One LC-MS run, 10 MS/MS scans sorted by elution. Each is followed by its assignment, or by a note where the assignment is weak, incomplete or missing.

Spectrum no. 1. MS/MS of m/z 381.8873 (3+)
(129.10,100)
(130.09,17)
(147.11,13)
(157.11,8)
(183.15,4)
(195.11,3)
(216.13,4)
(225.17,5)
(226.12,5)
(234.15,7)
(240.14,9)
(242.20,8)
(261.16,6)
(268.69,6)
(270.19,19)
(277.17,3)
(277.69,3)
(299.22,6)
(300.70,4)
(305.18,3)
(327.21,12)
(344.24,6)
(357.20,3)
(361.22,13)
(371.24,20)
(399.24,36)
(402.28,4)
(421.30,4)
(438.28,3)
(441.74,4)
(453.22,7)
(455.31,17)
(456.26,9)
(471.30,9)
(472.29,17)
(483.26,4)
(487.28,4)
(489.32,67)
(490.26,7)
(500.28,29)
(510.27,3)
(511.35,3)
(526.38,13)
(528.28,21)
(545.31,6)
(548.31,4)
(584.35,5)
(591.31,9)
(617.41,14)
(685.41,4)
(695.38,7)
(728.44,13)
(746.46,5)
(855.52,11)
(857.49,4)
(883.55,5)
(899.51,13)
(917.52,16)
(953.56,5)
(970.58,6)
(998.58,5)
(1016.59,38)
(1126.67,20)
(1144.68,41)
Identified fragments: y1-H2O+ (129.10) | y1-NH3+ (130.09) | y1+ (147.11) | b3+ (327.21) | b4+ (456.26) | b6-H2O+ (695.38) | y2+ (261.16) | a3+ (299.22) | b5+ (584.35) | y4++ (216.13) | b6++ (357.20)
Top candidate: RVAEKEAVNK
Probability correct: 90%
Modified residues: none; Precursor mass error: -0.6 ppm; From protein: Breakpoint cluster region protein (BCR, P11274)
Looks chimeric with: RLEEKSRVK, charge 3, m/z 382.23; its peaks: b2+ (270.19) | b3+ (399.24) | y3+ (402.28) | y4+ (489.32) | b4+ (528.28) | y5+ (617.41) | y6+ (746.46) | b7+ (899.51) | b8+ (998.58)

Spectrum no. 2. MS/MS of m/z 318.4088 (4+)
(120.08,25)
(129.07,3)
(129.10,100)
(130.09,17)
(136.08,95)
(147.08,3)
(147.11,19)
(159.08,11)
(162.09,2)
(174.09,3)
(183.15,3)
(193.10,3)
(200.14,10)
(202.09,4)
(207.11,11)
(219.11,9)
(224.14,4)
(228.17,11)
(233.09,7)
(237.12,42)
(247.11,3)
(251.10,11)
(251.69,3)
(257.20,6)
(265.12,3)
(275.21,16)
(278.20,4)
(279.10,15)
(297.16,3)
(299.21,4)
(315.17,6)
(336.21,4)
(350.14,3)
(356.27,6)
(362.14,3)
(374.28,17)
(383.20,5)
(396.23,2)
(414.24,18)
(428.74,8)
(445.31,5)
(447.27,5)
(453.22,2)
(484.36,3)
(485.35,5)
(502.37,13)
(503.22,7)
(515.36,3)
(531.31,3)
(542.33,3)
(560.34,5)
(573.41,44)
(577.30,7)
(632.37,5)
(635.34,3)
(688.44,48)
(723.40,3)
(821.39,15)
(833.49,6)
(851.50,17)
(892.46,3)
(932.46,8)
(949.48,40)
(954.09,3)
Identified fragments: y1-H2O+ (129.10) | y9+ (949.48) | Imm-F (120.08) | y1+ (147.11) | y1-NH3+ (130.09) | y9-NH3+ (932.46) | y4+ (447.27) | y4++ (224.14) | a2+ (147.08) | y8+ (892.46)
Top candidate: SSFGSRSDSRGK
Probability correct: 90%
Modified residues: none; Precursor mass error: -0.1 ppm; From protein: ATP-dependent RNA helicase DDX3X (DDX3X, O00571)

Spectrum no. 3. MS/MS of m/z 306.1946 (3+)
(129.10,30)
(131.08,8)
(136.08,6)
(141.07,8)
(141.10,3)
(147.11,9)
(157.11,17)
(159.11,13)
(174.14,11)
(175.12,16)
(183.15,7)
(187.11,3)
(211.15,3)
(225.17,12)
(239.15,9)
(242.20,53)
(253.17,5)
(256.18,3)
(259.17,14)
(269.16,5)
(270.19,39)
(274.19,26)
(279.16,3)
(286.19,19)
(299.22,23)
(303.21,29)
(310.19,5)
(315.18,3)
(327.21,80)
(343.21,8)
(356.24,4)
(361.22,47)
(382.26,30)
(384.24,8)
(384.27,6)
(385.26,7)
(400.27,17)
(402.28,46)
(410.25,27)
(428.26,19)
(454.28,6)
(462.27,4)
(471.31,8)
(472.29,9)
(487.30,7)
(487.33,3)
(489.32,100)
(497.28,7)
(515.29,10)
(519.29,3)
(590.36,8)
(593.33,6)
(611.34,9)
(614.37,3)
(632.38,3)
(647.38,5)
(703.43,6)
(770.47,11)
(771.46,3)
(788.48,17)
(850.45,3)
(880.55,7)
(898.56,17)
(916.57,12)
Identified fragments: y4+ (489.32) | b3+ (327.21) | a2+ (242.20) | y3+ (402.28) | b2+ (270.19) | y1-H2O+ (129.10) | y2+ (303.21) | b4-H2O+ (410.25) | a3+ (299.22) | y2-NH3+ (286.19) | b4+ (428.26) | a4+ (400.27) | internal SV-CO (159.11) | precursor+ (916.57) | b7+ (770.47) | b5+ (515.29) | y4-NH3+ (472.29) | y1+ (147.11) | internal SVR (343.21) | y5+ (590.36) | y4-H2O+ (471.31) | a5+ (487.30) | y3-NH3+ (385.26) | b5-H2O+ (497.28) | y3-H2O+ (384.27) | y6+ (647.38) | b2-NH3+ (253.17) | b3-NH3+ (310.19) | internal SV (187.11) | b6+ (614.37) | internal VR (256.18)
Top candidate: RLGTSVRK
Probability correct: 99%
Modified residues: none; Precursor mass error: +0.6 ppm; From protein: tRNA-splicing endonuclease subunit Sen34 (TSEN34, Q9BSV6)

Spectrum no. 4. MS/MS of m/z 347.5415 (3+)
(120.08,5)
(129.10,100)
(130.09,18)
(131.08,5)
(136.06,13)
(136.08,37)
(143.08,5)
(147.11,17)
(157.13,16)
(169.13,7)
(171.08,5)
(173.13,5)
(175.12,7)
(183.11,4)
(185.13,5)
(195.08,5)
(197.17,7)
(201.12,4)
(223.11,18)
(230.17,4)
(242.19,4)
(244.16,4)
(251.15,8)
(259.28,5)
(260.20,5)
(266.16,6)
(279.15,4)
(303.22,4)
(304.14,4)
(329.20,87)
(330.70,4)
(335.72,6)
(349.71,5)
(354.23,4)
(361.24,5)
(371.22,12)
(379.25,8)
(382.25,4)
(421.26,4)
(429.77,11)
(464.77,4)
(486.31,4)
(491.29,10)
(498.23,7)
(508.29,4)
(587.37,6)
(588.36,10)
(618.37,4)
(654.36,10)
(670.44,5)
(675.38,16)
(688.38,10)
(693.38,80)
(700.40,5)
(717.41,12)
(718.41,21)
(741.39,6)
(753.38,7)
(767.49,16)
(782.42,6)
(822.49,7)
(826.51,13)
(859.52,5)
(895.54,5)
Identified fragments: no assignments
Top candidate: no reliable match

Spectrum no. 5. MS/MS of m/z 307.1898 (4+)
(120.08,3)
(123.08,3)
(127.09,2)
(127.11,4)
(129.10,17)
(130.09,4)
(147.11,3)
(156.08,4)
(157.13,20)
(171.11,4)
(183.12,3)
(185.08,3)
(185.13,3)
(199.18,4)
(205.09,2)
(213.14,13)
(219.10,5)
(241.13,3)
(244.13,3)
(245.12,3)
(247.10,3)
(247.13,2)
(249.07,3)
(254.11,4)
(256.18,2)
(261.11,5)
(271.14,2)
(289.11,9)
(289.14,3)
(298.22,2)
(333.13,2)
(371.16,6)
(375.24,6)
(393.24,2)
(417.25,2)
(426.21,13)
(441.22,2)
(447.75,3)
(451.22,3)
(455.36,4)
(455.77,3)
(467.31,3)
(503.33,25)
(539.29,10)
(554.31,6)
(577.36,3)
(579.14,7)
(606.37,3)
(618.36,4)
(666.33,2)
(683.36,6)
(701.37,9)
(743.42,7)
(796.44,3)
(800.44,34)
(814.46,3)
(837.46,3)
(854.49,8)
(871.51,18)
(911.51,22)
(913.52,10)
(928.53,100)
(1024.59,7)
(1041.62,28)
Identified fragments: y8+ (928.53) | y9+ (1041.62) | y4+ (503.33) | y8-NH3+ (911.51) | a2+ (157.13) | y7+ (871.51) | y1-H2O+ (129.10) | internal GPRD (426.21) | y7-NH3+ (854.49) | y9-NH3+ (1024.59) | y5+ (618.36) | y1-NH3+ (130.09) | internal LG (171.11) | b2+ (185.13) | y1+ (147.11) | y8-H2O++ (455.77) | internal RV (256.18)
Top candidate: ALLGPRDTRVK
Probability correct: 99%
Modified residues: none; Precursor mass error: -0.1 ppm; From protein: Very long chain fatty acid elongase 5 (ELOVL5, Q9NYP7)

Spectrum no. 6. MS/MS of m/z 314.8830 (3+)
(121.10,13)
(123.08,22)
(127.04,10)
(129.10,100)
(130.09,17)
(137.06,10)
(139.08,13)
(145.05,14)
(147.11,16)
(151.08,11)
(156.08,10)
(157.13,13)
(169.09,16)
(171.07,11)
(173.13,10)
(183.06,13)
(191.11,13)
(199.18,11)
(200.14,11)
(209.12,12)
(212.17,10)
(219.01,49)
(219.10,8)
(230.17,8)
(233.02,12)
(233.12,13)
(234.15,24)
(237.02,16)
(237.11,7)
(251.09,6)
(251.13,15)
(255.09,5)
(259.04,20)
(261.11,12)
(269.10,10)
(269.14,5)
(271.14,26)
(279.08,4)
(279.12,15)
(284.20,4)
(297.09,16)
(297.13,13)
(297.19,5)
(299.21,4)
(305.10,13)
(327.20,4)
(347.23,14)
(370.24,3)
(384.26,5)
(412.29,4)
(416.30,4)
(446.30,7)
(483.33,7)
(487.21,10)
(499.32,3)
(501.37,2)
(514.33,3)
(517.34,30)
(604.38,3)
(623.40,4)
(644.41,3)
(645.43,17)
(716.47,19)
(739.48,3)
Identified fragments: y1-H2O+ (129.10) | y5+ (517.34) | y2+ (234.15) | y7+ (716.47) | y6+ (645.43) | y1-NH3+ (130.09) | y1+ (147.11) | y3+ (347.23) | a2+ (199.18) | y4+ (446.30) | y5-H2O+ (499.32)
Top candidate: ILAKAVISK
Probability correct: 99%
Modified residues: none; Precursor mass error: -0.2 ppm; From protein: HEAT repeat-containing protein 5A (HEATR5A, Q86XA9)

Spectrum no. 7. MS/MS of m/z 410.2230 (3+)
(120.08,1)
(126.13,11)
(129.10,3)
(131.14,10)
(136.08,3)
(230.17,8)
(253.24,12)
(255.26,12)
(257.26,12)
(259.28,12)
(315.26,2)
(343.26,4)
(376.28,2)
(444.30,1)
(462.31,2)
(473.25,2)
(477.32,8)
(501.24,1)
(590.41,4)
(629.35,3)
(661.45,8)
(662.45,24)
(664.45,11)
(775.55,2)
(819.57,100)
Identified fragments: y5+ (629.35) | a4+ (473.25) | b4+ (501.24) | Imm-F (120.08)
Top candidate: RENTVGLHRF
Probability correct: 60%

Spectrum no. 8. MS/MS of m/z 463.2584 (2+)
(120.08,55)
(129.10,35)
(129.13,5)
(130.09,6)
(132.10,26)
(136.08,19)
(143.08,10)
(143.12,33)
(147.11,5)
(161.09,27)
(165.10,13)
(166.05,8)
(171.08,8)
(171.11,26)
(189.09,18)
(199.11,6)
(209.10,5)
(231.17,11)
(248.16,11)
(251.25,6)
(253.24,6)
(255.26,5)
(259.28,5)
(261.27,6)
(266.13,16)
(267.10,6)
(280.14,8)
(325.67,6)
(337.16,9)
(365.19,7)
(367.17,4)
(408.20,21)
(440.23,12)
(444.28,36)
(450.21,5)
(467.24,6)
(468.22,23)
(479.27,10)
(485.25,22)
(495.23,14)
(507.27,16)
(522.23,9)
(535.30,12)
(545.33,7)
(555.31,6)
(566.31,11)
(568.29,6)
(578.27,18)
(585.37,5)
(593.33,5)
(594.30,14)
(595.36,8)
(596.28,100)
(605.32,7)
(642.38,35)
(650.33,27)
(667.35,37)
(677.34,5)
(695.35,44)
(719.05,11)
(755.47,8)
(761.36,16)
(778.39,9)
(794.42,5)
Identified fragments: b6+ (596.28) | b7+ (695.35) | a7+ (667.35) | a2+ (161.09) | y1+ (132.10) | b5+ (468.22) | internal AAHQ (408.20) | b6-H2O+ (578.27) | b2+ (189.09) | a5+ (440.23) | y2+ (231.17) | internal AHQ (337.16) | b2-H2O+ (171.08) | y5+ (595.36) | internal AAH (280.14) | internal HQV (365.19) | a6+ (568.29) | b5-H2O+ (450.21) | b7-H2O+ (677.34) | b8+ (794.42) | internal SAAH (367.17)
Top candidate: TSAAHQVVL
Probability correct: 99%
Modified residues: none; Precursor mass error: -0.7 ppm; From protein: RING finger protein 214 (RNF214, Q8ND24)

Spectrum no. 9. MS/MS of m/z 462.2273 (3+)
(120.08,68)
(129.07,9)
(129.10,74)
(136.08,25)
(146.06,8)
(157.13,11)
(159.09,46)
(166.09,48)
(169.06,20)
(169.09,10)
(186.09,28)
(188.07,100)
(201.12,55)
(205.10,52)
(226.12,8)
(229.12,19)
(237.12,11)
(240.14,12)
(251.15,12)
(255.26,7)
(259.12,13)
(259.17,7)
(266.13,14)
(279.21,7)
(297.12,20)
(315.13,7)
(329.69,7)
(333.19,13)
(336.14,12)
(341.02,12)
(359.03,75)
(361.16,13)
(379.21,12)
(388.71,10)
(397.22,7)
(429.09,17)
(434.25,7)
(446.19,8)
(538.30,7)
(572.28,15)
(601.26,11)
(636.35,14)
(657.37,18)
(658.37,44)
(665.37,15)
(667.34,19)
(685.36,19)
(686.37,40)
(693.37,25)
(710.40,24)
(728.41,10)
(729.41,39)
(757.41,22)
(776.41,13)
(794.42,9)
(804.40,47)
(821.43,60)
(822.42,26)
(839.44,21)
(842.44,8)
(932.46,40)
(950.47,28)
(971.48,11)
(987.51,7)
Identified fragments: a2+ (201.12) | y1+ (205.10) | Imm-W (159.09) | b2+ (229.12) | y2+ (336.14) | y4+ (601.26) | y7+ (971.48) | y3-H2O+ (446.19) | y6+ (842.44)
Top candidate: VEGQEKLHQMW
Probability correct: 90%
Modified residues: none; Precursor mass error: -0.3 ppm; From protein: Perilipin-3 (PLIN3, O60664)

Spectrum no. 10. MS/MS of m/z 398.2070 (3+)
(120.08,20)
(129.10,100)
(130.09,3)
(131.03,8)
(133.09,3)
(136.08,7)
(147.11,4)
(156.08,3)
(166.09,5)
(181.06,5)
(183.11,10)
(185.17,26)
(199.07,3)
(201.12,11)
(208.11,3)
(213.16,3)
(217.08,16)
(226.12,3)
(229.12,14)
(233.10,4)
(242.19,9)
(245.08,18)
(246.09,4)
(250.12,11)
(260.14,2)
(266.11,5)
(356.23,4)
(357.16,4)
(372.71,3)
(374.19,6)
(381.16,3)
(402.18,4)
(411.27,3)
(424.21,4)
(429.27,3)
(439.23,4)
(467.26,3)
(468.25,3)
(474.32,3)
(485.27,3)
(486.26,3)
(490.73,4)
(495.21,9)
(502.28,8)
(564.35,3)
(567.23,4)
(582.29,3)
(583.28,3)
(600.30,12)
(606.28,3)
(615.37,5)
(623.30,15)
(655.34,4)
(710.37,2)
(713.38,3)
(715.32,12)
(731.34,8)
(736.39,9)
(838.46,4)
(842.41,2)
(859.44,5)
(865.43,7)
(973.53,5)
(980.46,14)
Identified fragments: a2+ (185.17) | y5+ (623.30) | y8+ (980.46) | y2+ (250.12) | y6+ (736.39) | y4+ (495.21) | y7+ (865.43) | internal KNM (374.19) | y2-NH3+ (233.10) | y7-H2O++ (424.21) | y8++ (490.73) | internal LKN (356.23) | b2+ (213.16) | internal ELKN (485.27) | y3+ (381.16) | y5-NH3+ (606.28) | internal DELK (486.26)
Top candidate: VLDELKNMKC
Probability correct: 99%
Modified residues: none; Precursor mass error: +0.0 ppm

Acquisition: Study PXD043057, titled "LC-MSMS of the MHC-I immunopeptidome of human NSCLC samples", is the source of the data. Material from Homo sapiens was analysed. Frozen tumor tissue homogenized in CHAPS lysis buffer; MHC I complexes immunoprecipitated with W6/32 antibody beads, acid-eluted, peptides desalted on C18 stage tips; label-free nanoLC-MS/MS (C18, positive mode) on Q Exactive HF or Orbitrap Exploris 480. Experimental condition: material: lung tumor tissue; clinical group: non-small cell lung carcinoma; extract: MHC class I immunoprecipitation (W6/32), eluted peptides. The peptides were analyzed without enzymatic digestion.